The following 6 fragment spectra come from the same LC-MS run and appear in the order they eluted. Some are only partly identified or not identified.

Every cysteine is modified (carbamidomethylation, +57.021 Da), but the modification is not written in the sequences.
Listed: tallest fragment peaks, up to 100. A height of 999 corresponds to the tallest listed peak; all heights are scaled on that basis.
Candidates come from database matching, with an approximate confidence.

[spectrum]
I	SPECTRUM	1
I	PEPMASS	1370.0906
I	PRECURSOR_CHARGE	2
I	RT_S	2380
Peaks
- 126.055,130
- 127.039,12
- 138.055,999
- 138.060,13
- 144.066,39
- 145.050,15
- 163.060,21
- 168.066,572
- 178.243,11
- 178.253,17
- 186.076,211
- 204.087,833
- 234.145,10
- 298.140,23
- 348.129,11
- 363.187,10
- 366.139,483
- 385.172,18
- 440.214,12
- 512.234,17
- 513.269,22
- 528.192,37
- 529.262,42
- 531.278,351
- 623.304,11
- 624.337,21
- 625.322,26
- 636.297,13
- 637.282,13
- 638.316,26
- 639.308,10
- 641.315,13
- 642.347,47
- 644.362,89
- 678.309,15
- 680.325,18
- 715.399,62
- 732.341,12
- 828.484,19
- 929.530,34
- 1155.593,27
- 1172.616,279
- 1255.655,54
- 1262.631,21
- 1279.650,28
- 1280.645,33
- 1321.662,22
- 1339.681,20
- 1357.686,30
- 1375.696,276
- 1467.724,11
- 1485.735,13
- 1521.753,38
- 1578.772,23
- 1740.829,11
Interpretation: N[Glycan:HexNAc3Hex5Fuc1]ETLALPAESK selected as M+1 - very likely, 90%
Interpreted peaks: oxonium HexNAc fragment at 138.055 | oxonium HexNAc fragment at 144.066 | oxonium HexNAc-2H2O at 168.066 | oxonium HexNAc-H2O at 186.076 | oxonium HexNAc at 204.087 | y2 at 234.145 | int. PAE at 298.140 | y3 at 363.187 | oxonium HexHexNAc at 366.139 | int. PAES at 385.172 | b4-H2O at 440.214 | b5-NH3 at 512.234 | y5-H2O at 513.269 | oxonium Hex2HexNAc at 528.192 | b5 at 529.262 | y5 at 531.278 | b6-H2O at 624.337 | b6-NH3 at 625.322 | b6 at 642.347 | y6 at 644.362 | y7 at 715.399 | y8 at 828.484 | y9 at 929.530 | Y0 at 1172.616 | Y1 at 1375.696 | Y1+Fuc at 1521.753 | Y2 at 1578.772 | Y3 at 1740.829

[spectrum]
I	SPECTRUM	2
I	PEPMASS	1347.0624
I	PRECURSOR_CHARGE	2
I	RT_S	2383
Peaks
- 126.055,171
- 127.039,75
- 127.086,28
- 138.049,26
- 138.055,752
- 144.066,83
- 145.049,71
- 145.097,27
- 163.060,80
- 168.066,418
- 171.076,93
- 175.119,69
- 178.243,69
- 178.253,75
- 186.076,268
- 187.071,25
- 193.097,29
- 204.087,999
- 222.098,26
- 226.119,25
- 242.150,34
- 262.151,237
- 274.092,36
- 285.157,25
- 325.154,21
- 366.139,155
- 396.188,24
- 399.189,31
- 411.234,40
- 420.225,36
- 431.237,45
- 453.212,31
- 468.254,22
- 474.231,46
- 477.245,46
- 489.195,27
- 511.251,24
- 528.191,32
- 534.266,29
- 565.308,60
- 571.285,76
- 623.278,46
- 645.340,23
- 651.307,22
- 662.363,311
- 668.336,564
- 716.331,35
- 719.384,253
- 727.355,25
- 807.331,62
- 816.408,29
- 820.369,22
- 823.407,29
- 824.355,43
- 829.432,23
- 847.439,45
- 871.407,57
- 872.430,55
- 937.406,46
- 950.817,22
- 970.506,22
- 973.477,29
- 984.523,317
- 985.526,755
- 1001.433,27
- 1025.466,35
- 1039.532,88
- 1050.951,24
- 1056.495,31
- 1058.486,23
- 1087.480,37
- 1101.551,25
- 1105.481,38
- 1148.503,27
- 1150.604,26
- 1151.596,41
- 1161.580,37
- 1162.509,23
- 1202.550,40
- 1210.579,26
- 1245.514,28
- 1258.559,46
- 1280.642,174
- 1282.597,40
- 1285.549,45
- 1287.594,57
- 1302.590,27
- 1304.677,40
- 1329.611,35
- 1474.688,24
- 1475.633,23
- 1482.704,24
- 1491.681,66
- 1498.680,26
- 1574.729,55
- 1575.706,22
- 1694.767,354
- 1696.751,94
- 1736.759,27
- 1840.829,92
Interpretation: FEN[Glycan:HexNAc2Hex4Fuc1]QTGFPPPDSR selected as M+1 - very likely, 90%
Interpreted peaks: oxonium HexNAc fragment at 138.055 | oxonium HexNAc fragment at 144.066 | oxonium HexNAc-2H2O at 168.066 | y1 at 175.119 | oxonium HexNAc-H2O at 186.076 | oxonium HexNAc at 204.087 | y2 at 262.151 | oxonium HexHexNAc at 366.139 | y4 at 474.231 | oxonium Hex2HexNAc at 528.191 | y5 at 571.285 | y6-NH3 at 651.307 | y6 at 668.336 | b7-NH3 at 807.331 | b7 at 824.355 | y8 at 872.430 | y9 at 973.477 | b9-NH3 at 1001.433 | Y0 at 1491.681 | Y1 at 1694.767 | Y1+Fuc at 1840.829

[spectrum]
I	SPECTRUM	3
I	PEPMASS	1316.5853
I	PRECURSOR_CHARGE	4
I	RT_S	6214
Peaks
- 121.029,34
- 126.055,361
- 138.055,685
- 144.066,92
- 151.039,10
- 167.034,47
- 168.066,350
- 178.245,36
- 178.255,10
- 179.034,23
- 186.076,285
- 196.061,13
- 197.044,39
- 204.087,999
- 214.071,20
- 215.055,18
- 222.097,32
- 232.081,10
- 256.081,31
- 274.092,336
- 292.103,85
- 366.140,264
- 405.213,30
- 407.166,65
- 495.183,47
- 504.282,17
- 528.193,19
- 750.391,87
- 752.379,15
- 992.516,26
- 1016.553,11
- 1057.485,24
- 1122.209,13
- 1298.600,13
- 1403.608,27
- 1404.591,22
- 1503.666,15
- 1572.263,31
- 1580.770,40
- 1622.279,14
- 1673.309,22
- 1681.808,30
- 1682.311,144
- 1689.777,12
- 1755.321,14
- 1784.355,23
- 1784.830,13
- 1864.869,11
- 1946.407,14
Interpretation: not identified

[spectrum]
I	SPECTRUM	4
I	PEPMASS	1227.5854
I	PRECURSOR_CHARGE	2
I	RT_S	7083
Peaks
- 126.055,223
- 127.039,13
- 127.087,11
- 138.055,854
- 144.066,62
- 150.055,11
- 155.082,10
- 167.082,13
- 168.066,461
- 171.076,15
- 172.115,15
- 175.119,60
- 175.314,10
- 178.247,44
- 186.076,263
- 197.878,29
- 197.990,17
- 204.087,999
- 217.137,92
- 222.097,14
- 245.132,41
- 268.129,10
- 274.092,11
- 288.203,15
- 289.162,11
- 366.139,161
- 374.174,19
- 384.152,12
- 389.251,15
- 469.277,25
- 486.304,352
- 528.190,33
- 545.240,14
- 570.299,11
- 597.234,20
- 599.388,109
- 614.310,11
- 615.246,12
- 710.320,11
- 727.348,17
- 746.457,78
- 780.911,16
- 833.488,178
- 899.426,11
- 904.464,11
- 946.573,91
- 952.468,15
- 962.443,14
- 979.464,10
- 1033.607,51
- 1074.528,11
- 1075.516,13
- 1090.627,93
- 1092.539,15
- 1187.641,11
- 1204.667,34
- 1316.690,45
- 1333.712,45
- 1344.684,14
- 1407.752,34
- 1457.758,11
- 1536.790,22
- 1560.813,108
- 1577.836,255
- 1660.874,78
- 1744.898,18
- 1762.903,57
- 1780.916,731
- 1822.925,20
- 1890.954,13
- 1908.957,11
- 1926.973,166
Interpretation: MIEN[Glycan:HexNAc2Hex2Fuc1]GSLSFLPTLR - very likely, 90%
Interpreted peaks: oxonium HexNAc fragment at 138.055 | oxonium HexNAc fragment at 144.066 | oxonium HexNAc-2H2O at 168.066 | y1 at 175.119 | oxonium HexNAc-H2O at 186.076 | oxonium HexNAc at 204.087 | a2 at 217.137 | b2 at 245.132 | y2 at 288.203 | oxonium HexHexNAc at 366.139 | b3 at 374.174 | y3 at 389.251 | y4-NH3 at 469.277 | y4 at 486.304 | oxonium Hex2HexNAc at 528.190 | b5 at 545.240 | y5 at 599.388 | b6-NH3 at 615.246 | b7-H2O at 727.348 | y6 at 746.457 | y7 at 833.488 | y8 at 946.573 | b9 at 979.464 | y9 at 1033.607 | b10-H2O at 1074.528 | b10-NH3 at 1075.516 | y10 at 1090.627 | b10 at 1092.539 | y11-NH3 at 1187.641 | y11 at 1204.667 | y12-NH3 at 1316.690 | y12 at 1333.712 | Y0 at 1577.836 | Y1 at 1780.916 | Y1+Fuc at 1926.973

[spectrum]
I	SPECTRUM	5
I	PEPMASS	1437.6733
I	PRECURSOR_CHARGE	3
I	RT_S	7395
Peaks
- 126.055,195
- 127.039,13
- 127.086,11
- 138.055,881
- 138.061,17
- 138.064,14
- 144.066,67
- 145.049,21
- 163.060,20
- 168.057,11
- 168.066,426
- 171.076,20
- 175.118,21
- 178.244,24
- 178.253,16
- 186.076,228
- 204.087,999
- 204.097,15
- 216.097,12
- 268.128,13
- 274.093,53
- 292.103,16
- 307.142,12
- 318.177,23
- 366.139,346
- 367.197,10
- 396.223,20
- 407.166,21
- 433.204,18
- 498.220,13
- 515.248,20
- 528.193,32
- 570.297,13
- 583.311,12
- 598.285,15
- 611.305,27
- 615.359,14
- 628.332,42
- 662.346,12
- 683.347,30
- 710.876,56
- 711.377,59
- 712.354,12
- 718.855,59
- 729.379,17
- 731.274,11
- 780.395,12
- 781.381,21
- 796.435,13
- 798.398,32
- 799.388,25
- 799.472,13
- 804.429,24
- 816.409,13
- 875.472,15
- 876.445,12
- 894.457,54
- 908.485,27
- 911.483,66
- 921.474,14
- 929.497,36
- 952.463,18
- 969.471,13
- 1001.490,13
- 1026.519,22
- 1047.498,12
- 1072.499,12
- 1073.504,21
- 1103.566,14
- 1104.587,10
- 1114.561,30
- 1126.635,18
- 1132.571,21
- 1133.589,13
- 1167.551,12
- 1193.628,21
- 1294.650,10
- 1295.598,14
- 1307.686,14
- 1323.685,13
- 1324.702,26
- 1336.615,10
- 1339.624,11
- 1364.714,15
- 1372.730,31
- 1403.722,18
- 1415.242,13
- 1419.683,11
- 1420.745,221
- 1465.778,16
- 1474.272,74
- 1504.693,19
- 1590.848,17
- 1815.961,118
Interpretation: IADTNITSIPQGLPPSLTELHLDGNK, glycosylated (about 1566 Da of glycan, composition uncertain), taking the precursor as the M+1 isotope peak - very likely, 90%
Interpreted peaks: oxonium HexNAc fragment at 138.055 | oxonium HexNAc fragment at 144.066 | oxonium HexNAc-2H2O at 168.066 | oxonium HexNAc-H2O at 186.076 | oxonium HexNAc at 204.087 | int. TN at 216.097 | y3 at 318.177 | oxonium HexHexNAc at 366.139 | int. IPQG at 396.223 | y4 at 433.204 | b5-NH3 at 498.220 | b5 at 515.248 | oxonium Hex2HexNAc at 528.193 | b6-NH3 at 611.305 | b6 at 628.332 | y12²⁺ at 662.346 | y6 at 683.347 | y13²⁺ at 710.876 | y13²⁺ isotope at 711.377 | b7-NH3 at 712.354 | b7 at 729.379 | y7 at 796.435 | b8-H2O at 798.398 | b8-NH3 at 799.388 | b8 at 816.409 | y17²⁺ at 908.485 | b9-H2O at 911.483 | b9 at 929.497 | y9 at 1026.519 | b12-H2O at 1193.628 | b13-NH3 at 1307.686 | y12 at 1323.685 | b13 at 1324.702 | Y0²⁺ at 1372.730 | y13-NH3 at 1403.722 | y13 at 1420.745 | Y1²⁺ at 1474.272 | y15 at 1590.848 | y17 at 1815.961

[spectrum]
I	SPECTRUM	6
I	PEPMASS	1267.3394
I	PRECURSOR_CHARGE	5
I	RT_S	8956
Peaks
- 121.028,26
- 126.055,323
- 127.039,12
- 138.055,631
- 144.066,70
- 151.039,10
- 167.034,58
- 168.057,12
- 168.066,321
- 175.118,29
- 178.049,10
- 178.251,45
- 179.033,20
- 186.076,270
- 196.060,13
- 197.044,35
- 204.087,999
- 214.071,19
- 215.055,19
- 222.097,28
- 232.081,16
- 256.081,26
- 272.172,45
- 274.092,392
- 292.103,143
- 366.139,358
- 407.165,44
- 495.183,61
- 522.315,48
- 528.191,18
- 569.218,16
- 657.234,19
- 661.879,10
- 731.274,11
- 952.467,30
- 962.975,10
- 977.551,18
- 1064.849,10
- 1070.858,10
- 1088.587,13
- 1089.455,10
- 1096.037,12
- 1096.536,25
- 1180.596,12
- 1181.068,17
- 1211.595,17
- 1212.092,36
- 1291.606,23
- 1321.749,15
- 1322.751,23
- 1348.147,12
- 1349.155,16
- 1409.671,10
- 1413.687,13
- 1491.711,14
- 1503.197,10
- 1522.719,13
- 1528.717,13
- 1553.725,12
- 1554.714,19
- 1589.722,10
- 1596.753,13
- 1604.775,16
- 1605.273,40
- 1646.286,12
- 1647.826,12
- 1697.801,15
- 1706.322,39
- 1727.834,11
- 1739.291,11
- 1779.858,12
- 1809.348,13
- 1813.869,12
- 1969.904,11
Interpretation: INGTQICPNDLVAFHDFSSDLENVPHLR plus an N-glycan near 3123 Da; its composition is open, taking the precursor as the M+1 isotope peak - very likely, 90%
Interpreted peaks: oxonium HexNAc fragment at 138.055 | oxonium HexNAc fragment at 144.066 | oxonium HexNAc-2H2O at 168.066 | y1 at 175.118 | oxonium HexNAc-H2O at 186.076 | oxonium HexNAc at 204.087 | oxonium NeuAc-H2O at 274.092 | oxonium NeuAc at 292.103 | oxonium HexHexNAc at 366.139 | y4 at 522.315 | oxonium Hex2HexNAc at 528.191 | oxonium HexHexNAcNeuAc at 657.234 | y8 at 977.551 | y21²⁺ at 1211.595 | y21²⁺ isotope at 1212.092 | y22²⁺ at 1291.606 | y23²⁺ at 1348.147 | y13 at 1528.717 | Y0²⁺ at 1604.775 | Y0²⁺ isotope at 1605.273 | Y1²⁺ at 1706.322 | Y4²⁺ at 1969.904

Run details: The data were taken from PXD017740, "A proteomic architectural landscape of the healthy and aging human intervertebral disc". The origin of the sample is Homo sapiens. Recorded for this sample: material: intervertebral disc; extract: 4M guanidine hydrochloride extract, tryptic peptides; fraction: high pH reversed-phase fraction 2. Proteins were cut into peptides with trypsin. Setup: Orbitrap Fusion Lumos, HCD.